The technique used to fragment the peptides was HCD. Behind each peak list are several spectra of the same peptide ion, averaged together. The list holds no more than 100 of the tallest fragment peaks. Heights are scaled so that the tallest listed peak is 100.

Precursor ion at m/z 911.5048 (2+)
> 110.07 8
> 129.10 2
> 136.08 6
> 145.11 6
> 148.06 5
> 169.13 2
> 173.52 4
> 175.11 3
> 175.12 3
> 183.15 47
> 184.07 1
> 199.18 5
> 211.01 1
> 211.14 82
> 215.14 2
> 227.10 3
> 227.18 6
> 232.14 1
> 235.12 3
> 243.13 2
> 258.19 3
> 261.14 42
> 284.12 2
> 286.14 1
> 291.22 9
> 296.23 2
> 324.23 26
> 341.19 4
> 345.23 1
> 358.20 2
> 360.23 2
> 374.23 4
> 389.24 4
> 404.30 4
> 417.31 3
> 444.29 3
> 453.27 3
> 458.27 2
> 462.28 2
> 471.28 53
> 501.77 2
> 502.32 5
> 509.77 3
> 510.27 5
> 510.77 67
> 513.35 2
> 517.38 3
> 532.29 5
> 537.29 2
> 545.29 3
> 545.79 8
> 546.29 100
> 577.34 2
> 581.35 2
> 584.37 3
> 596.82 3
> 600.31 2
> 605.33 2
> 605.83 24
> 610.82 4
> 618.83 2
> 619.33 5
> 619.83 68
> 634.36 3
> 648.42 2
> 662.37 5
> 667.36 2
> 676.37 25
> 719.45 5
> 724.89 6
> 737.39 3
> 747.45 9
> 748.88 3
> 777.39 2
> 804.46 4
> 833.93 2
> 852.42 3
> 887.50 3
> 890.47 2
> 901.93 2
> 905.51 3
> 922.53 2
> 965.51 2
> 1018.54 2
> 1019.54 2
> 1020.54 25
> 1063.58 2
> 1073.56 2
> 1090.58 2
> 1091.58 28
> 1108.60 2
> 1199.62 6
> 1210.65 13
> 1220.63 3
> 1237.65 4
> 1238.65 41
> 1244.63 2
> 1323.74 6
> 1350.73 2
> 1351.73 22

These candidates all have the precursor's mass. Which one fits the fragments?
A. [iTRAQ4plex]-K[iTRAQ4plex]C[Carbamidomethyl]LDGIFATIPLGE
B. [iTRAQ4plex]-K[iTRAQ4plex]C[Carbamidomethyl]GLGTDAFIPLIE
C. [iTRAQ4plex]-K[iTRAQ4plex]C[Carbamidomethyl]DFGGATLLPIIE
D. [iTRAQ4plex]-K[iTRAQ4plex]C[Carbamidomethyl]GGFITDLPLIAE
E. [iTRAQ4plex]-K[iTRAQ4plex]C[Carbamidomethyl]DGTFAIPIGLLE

Option B.

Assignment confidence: 0.99
Peak assignments:
- 148.06: y1
- 261.14: y2
- 374.23: y3
- 471.28: y4
- 584.37: y5
- 1018.54: y9
- 417.31: b1
- 577.34: b2
- 634.36: b3
- 747.45: b4
- 804.46: b5
- 905.51: b6
- 1020.54: b7
- 510.77: b7^2
- 1091.58: b8
- 546.29: b8^2
- 1238.65: b9
- 619.83: b9^2
- 1351.73: b10
- 676.37: b10^2
- 724.89: b11^2
- 243.13: y2-18
- 453.27: y4-18
- 887.50: b6-18
- 501.77: b7-18^2
- 1073.56: b8-18
- 537.29: b8-18^2
- 1220.63: b9-18
- 610.82: b9-18^2
- 667.36: b10-18^2
- 719.45: a4
- 1063.58: a8
- 1210.65: a9
- 1323.74: a10
- 183.15: int. IP-28
- 199.18: int. LI-28
- 211.14: int. IP
- 227.18: int. LI
- 324.23: int. IPL
- 145.11: whole tag
- 1019.54: y9 13C